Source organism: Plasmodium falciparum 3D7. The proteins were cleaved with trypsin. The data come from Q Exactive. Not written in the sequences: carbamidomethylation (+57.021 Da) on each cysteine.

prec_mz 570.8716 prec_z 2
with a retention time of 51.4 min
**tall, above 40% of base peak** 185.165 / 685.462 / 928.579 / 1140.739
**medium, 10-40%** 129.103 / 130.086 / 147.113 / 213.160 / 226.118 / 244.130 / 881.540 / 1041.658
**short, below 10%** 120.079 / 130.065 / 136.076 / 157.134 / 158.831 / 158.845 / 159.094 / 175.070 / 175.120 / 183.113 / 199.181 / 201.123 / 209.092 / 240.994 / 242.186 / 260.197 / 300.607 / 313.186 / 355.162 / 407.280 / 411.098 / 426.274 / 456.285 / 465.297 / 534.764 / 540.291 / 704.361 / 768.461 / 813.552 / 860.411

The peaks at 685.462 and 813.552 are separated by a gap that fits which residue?
Observed difference: 128.090. Matching residue: lysine (K). Residue mass: 128.095.

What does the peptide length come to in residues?
10 amino acid residues.

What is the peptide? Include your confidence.
VIDKIAQLLK (99%)

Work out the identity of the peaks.
147.113: y1; 260.197: y2; 685.462: y6; 813.552: y7; 407.280: y7++; 928.579: y8; 1041.658: y9; 213.160: b2; 456.285: b4; 768.461: b7; 881.540: b8; 129.103: y1-H2O; 130.086: y1-NH3; 242.186: y2-H2O; 185.165: a2; 1140.739: precursor; 244.130: int DK; 313.186: int IAQ; 426.274: int IAQL

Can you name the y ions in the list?
y1, y2, y6, y7, y8 and y9.

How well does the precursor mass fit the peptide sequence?
The mass error is +0.7 ppm, as the calculated m/z is 570.8712.

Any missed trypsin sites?
Missed cleavages: 1; C-terminal to K4.

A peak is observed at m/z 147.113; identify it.
The annotation at m/z 147.113 is y1, which stands for the last residue (K), charge 1+.